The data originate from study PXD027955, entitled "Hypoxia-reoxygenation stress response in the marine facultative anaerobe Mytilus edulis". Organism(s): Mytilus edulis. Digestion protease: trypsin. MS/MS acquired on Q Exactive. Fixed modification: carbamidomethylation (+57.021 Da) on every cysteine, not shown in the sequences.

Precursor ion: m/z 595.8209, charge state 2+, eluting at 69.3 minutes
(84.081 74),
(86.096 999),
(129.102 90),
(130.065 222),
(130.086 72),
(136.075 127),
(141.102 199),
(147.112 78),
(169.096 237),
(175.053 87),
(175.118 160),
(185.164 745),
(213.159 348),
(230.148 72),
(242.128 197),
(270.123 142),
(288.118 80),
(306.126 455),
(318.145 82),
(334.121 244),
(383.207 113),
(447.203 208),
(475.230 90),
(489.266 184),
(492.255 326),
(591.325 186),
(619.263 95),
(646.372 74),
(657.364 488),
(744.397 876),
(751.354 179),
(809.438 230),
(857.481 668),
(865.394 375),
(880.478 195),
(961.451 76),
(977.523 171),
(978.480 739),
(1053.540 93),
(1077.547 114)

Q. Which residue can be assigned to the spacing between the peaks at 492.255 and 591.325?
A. The step is 99.070; valine (V) has residue mass 99.068 and matches it.

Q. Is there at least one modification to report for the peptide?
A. Negative.

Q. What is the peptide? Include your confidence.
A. IVLNCVGPYR (prob. 99%)

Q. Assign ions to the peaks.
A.
m/z 86.10: imm. L/I
m/z 136.08: imm. Y
m/z 175.12: y_1
m/z 185.16: a_2
m/z 213.16: b_2
m/z 318.15: int GPY
m/z 475.23: y_4-NH3
m/z 492.26: y_4
m/z 591.33: y_5
m/z 751.35: y_6
m/z 865.39: y_7
m/z 961.45: y_8-NH3
m/z 978.48: y_8
m/z 1077.55: y_9
Likely co-fragmented peptide: M(ox)WLSPNGTIR/2 at m/z 595.80, with b_2 334.12, b_3 447.20, y_6 657.36, y_7 744.40, y_8 857.48